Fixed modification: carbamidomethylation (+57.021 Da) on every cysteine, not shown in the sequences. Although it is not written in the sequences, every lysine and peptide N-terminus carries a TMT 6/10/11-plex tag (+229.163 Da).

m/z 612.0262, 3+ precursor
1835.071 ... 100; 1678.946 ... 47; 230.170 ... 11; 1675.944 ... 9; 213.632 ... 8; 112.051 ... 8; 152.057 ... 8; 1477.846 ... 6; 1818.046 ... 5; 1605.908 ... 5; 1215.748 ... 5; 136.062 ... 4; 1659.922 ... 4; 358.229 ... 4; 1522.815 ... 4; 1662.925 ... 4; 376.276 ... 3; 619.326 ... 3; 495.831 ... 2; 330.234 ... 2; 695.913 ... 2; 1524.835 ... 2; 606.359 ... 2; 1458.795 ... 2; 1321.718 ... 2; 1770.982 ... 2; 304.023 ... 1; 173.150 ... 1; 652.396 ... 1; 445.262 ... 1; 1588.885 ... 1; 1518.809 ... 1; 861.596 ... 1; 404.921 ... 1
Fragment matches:
230.170  whole tag
1215.748  y6
358.229  b1
376.276  y1
619.326  b4
330.234  a1
1458.795  b9
445.262  b2
861.596  y3
Rank 1: QSSSPEQQKK
Reliability: 90%
Other candidates: -
Modified residues: only the fixed ones; Calculated mass: 1833.0565 Da; Bonds covered: 5 of 9; Protein match: [F-actin]-monooxygenase MICAL1 (MICAL1, Q8TDZ2); Observed mass: 1833.057 Da

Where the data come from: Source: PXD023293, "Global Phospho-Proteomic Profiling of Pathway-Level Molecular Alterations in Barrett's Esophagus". The sample under study is from Homo sapiens. The sample: material: esophageal biopsy; multiplexed: Barrett's esophagus, paired adjacent normal and non-Barrett's control biopsies. Digestion protease: trypsin. The measurements were made on Q Exactive HF-X. The software merged each recognised isotope cluster into one peak at charge 1.